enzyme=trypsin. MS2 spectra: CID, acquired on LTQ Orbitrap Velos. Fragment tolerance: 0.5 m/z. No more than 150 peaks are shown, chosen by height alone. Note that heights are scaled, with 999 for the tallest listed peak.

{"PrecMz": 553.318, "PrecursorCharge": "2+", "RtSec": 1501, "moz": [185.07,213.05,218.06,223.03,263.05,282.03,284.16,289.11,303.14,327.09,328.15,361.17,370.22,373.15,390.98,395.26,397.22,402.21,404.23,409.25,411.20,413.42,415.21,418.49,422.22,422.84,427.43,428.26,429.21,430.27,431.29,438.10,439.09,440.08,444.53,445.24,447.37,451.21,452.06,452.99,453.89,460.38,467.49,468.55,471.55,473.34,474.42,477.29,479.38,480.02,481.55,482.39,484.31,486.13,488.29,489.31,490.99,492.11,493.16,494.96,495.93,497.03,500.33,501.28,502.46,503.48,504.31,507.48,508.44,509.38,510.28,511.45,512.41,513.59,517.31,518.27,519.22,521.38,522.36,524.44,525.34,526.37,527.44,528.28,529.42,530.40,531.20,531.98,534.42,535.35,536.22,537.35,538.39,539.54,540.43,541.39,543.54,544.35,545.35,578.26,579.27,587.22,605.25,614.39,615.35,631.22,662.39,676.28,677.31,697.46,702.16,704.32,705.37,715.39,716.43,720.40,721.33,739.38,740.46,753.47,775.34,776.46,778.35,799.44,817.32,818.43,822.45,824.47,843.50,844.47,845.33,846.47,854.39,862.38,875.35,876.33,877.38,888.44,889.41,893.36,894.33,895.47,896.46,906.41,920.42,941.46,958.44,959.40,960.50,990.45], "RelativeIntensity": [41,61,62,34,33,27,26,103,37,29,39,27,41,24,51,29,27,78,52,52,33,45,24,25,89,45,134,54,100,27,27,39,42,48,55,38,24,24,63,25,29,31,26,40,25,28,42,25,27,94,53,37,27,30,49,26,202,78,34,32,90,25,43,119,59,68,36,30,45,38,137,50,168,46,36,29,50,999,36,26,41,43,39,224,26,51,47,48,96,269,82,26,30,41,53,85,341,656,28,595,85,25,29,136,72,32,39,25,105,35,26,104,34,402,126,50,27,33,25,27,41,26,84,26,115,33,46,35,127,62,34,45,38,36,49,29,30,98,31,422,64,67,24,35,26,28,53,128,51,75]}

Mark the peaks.
y_2 at 218.06; b_2 at 263.05; y_3 at 289.11; y_4 at 402.21; y_8++ at 422.22; y_5 at 501.28; parent-H2O++ at 544.35; b_5-H2O at 587.22; b_5 at 605.25; y_6 at 614.39; y_6 13C at 615.35; b_6 at 704.32; b_6 13C at 705.37; y_7 at 715.39; y_7 13C at 716.43; b_7 at 817.32; b_7 13C at 818.43; y_8 at 843.50; y_8 13C at 844.47; b_8 at 888.44; b_8 13C at 889.41; b_9 at 959.40; b_9 13C at 960.50

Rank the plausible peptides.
{"M(ox)DKTIVIAAK": "high, 99%"}

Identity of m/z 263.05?
The peak at m/z 263.05 is b_2: the first 2 residues (MD), charge 1+.

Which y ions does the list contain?
y2, y3, y4, y5, y6, y7 and y8.

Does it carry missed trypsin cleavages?
1 missed: after K3.

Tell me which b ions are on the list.
b2, b5, b6, b7, b8 and b9.